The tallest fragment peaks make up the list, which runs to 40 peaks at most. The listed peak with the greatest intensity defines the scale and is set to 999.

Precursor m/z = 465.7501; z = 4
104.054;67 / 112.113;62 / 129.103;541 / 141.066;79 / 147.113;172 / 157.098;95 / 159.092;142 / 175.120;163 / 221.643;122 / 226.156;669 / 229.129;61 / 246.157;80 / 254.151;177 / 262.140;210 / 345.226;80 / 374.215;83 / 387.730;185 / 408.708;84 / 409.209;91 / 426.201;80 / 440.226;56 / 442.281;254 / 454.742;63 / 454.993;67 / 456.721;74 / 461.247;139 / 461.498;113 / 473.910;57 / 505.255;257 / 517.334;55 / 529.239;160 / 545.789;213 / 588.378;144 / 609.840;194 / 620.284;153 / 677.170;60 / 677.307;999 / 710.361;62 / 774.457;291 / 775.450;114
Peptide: ERENLKDRFETPGLR 90%
Mods: none; Calculated mass: 1858.9650 Da; Precursor error: +3.4 ppm; Share of listed intensity explained: 21%; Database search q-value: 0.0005; Protein match: Tryptophan--tRNA ligase (trpS, A0A8S0XAT2); Order not shown by the fragments: E1-N4, D7-T11, G13-L14
Marked peaks:
104.054;67 = unknown / 112.113;62 = unknown / 129.103;541 = unknown / 141.066;79 = unknown / 147.113;172 = unknown / 157.098;95 = unknown / 159.092;142 = unknown / 175.120;163 = y1 / 221.643;122 = y4++ / 226.156;669 = unknown / 229.129;61 = unknown / 246.157;80 = unknown / 254.151;177 = unknown / 262.140;210 = unknown / 345.226;80 = y3 / 374.215;83 = unknown / 387.730;185 = unknown / 408.708;84 = unknown / 409.209;91 = unknown / 426.201;80 = unknown / 440.226;56 = unknown / 442.281;254 = y4 / 454.742;63 = unknown / 454.993;67 = unknown / 456.721;74 = unknown / 461.247;139 = parent-H2O++++ / 461.498;113 = parent-NH3++++ / 473.910;57 = unknown / 505.255;257 = unknown / 517.334;55 = unknown / 529.239;160 = b4 / 545.789;213 = y9++ / 588.378;144 = unknown / 609.840;194 = y10++ / 620.284;153 = unknown / 677.170;60 = unknown / 677.307;999 = unknown / 710.361;62 = unknown / 774.457;291 = unknown / 775.450;114 = unknown

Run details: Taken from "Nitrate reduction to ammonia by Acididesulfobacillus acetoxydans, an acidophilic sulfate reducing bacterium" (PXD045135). organism=Acididesulfobacillus acetoxydans. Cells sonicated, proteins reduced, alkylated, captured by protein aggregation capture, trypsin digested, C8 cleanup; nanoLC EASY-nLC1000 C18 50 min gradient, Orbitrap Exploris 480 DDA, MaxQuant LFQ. Sample details: strain: DSM 29876; material: cells; medium: anoxic basal medium with glycerol and yeast extract; time: mid-exponential phase; treatment: nitrate as electron acceptor (20 mM nitrate). Cleaved with trypsin. Fragmentation was carried out by HCD, with Orbitrap Exploris 480 as the instrument.